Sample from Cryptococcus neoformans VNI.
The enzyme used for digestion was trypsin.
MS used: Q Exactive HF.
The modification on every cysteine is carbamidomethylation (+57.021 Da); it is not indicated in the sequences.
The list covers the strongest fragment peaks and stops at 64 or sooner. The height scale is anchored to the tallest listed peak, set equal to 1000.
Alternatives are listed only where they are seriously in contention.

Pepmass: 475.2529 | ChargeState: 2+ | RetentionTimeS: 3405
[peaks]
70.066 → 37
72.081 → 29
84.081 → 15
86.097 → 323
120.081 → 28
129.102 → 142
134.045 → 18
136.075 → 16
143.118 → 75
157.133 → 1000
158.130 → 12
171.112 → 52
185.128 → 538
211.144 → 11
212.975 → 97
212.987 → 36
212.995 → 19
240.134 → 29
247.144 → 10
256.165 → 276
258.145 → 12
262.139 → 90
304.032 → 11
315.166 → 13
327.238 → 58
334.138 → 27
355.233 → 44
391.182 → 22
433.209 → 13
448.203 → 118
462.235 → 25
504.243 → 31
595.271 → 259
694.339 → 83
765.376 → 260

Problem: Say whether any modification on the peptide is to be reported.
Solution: No modifications to list.

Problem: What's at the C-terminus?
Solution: Aspartate, D.

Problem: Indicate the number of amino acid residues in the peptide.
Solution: 9 residues.

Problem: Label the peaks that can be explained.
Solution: 72.081 [imm V], 84.081 [imm K-17], 86.097 [imm L/I], 120.081 [imm F], 134.045 [y1], 143.118 [AV-28 internal], 157.133 [a2], 171.112 [AV internal], 185.128 [b2], 240.134 [EK-18 internal], 247.144 [VF internal], 256.165 [b3], 258.145 [EK internal], 262.139 [y2], 315.166 [GEK internal], 327.238 [a4], 334.138 [FGE internal], 355.233 [b4], 391.182 [y3], 433.209 [VFGE internal], 448.203 [y4], 462.235 [FGEK internal], 595.271 [y5], 694.339 [y6], 765.376 [y7]

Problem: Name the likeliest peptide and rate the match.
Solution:
- AIAVFGEKD | almost certain